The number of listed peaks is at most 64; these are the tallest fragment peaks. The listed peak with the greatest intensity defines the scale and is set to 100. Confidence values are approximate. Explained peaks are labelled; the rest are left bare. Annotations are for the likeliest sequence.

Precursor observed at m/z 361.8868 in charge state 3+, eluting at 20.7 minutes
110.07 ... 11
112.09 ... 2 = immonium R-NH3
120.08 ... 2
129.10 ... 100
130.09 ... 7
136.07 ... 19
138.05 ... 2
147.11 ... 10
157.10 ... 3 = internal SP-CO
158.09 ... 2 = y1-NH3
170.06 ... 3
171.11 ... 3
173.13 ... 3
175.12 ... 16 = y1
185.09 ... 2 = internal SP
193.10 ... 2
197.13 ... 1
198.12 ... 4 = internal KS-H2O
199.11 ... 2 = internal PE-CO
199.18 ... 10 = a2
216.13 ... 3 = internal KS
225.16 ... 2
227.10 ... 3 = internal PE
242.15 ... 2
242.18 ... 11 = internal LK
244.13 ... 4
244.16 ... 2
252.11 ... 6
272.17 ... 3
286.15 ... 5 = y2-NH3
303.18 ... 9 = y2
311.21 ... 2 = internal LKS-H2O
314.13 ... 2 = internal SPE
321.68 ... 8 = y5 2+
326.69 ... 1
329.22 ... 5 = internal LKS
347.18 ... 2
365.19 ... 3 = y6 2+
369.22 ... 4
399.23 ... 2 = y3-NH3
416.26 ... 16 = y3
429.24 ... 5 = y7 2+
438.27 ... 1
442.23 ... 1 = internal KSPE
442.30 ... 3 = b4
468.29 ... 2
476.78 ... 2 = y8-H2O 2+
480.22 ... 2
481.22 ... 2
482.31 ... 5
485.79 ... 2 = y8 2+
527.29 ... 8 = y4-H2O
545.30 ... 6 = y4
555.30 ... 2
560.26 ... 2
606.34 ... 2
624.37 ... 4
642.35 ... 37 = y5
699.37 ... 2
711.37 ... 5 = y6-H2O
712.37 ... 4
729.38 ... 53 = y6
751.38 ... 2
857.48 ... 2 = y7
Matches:
- ILKSPEIQR (prob. 0.99)
Calculated monoisotopic mass: 1082.6448 Da
Explained intensity: 52%
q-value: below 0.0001
Protein match: Large ribosomal subunit protein uL4 (RPL4, P36578)
Residues: 292-300
Residues the ladder does not order: none

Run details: Sampled organism(s): Homo sapiens. Recorded for this sample: strain: A549; material: cell lysate immunoprecipitate; extract: anti-FLAG immunoprecipitation. Digestion enzyme: trypsin. Instrument and fragmentation method: Orbitrap Exploris 480, HCD.